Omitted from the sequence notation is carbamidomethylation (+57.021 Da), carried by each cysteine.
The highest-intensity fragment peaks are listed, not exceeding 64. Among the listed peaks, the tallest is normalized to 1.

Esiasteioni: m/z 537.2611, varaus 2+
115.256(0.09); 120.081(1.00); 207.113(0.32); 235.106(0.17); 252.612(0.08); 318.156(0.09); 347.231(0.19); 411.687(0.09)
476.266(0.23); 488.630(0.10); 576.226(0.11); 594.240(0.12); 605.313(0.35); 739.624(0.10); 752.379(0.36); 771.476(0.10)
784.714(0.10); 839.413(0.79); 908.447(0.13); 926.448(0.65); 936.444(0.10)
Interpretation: FSSFEETVK (99%)
PTMs: none
Monoisotopic mass: 1072.5077 Da
Explained intensity: 80%
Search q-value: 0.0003
Neutral mass: 1072.508 Da
Residues whose order the peaks leave open: T7-K9
Ion assignments:
120.081: immonium F
207.113: a_2
235.106: b_2
347.231: y_3
476.266: y_4
605.313: y_5
752.379: y_6
839.413: y_7
908.447: y_8-H2O
926.448: y_8

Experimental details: In terms of species, the sample is from Rattus norvegicus. Digestion: trypsin. Fragmentation: HCD; instrument: Orbitrap Exploris 480.